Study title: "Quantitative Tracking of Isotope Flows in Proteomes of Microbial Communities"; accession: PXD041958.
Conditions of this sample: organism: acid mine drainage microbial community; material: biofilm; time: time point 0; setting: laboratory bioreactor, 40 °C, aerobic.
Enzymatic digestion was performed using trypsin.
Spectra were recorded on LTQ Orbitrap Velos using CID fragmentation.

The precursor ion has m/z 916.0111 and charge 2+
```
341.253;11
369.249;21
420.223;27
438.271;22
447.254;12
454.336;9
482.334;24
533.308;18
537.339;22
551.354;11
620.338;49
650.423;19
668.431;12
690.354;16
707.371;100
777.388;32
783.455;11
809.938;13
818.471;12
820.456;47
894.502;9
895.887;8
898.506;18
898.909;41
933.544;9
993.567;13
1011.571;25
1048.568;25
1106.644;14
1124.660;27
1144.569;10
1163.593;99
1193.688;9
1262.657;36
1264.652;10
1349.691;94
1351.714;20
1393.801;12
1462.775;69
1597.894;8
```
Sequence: IVGVLSVDDIISSLWSK
Assignment confidence: almost certain, 99%
PTMs: none
Chemical formula: C84H139N19O26
Precursor error: -3.4 ppm
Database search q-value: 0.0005
Precursor neutral mass: 1830.008 Da
Stretches of unproven order: I1-V2, G3-V4, S16-K17
Fragment assignments: 420.22 y3, 533.31 y4, 620.34 y5, 707.37 y6, 820.46 y7, 933.54 y8, 1048.57 y9, 1163.59 y10, 1262.66 y11, 1349.69 y12, 1462.78 y13, 809.94 y15^2, 369.25 b4, 482.33 b5, 668.43 b7, 783.46 b8, 1011.57 b10, 1124.66 b11, 1597.89 b15, 551.35 b6-H2O, 650.42 b7-H2O, 993.57 b10-H2O, 1106.64 b11-H2O, 1193.69 b12-H2O, 1393.80 b14-H2O, 341.25 a4, 454.34 a5